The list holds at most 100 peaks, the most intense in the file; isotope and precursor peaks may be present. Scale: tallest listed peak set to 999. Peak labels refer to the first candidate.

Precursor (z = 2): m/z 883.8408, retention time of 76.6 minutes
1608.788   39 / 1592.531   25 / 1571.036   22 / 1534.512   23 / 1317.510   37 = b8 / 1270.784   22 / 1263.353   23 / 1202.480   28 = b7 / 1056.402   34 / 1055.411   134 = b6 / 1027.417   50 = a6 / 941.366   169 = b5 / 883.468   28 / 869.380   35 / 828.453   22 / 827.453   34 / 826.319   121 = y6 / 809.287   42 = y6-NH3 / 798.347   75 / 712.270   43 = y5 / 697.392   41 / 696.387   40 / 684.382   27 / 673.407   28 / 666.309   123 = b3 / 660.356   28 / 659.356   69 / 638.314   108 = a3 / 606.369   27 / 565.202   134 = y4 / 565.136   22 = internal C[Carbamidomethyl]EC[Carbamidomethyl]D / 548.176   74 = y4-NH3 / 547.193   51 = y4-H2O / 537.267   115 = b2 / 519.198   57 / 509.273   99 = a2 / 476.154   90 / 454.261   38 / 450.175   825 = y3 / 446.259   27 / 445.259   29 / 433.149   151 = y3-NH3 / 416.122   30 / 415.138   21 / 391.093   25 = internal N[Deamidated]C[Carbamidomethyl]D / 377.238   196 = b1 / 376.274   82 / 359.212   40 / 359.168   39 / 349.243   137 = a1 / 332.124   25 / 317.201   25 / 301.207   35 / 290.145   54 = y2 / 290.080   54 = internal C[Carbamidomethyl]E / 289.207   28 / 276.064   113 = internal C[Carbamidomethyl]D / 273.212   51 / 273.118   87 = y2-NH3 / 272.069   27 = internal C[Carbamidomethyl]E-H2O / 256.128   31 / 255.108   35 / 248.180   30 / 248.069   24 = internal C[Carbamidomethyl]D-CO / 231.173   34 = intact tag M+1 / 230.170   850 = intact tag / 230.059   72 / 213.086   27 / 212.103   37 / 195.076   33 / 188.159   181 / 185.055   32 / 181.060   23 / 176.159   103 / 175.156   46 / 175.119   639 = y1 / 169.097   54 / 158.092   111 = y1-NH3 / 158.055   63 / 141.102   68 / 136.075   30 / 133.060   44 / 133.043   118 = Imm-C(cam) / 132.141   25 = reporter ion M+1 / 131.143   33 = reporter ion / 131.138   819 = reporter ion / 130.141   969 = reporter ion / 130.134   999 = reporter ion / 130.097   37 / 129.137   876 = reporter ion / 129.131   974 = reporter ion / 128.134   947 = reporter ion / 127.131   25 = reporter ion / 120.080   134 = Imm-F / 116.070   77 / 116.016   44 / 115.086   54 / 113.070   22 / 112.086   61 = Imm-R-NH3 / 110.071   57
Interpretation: [TMT6plex]-FC[Carbamidomethyl]EC[Carbamidomethyl]DNFN[Deamidated]C[Carbamidomethyl]DR (confidence 0.99)
Molecular formula: C68[13C]4H104N19[15N]O26S3 | Calculated mass: 1765.6697 Da | Bonds covered: 9 of 10 | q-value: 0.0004 | Protein: Integrin beta-1 (ITGB1, P05556) | Taxon: Homo sapiens | Measured neutral mass: 1765.667 Da

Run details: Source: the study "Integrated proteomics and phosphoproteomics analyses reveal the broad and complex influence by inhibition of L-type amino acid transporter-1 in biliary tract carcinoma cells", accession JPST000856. Sample source (organism): Homo sapiens. Digestion: trypsin. Recorded on Q Exactive.